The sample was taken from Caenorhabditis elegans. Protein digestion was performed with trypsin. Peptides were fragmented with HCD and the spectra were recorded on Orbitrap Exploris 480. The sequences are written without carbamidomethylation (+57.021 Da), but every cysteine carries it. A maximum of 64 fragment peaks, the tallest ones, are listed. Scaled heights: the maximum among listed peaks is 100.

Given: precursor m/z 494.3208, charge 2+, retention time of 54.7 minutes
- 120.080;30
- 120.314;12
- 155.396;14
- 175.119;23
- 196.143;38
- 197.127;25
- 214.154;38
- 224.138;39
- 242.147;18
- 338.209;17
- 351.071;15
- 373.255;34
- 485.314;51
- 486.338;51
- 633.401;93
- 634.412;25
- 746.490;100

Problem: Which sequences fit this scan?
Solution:
- QLIFLVVR - secure

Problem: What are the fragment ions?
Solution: y1 = 175.119, y3 = 373.255, y4 = 486.338, y5 = 633.401, y6 = 746.490, b2 = 242.147, b2-H2O = 224.138, b3-NH3 = 338.209, a2 = 214.154, prec-H2O++ = 485.314, imm F = 120.080

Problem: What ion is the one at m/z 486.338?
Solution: The signal at m/z 486.338 corresponds to y4, namely the last 4 residues (LVVR), charge 1+.

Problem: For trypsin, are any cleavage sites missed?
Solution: Count: 0.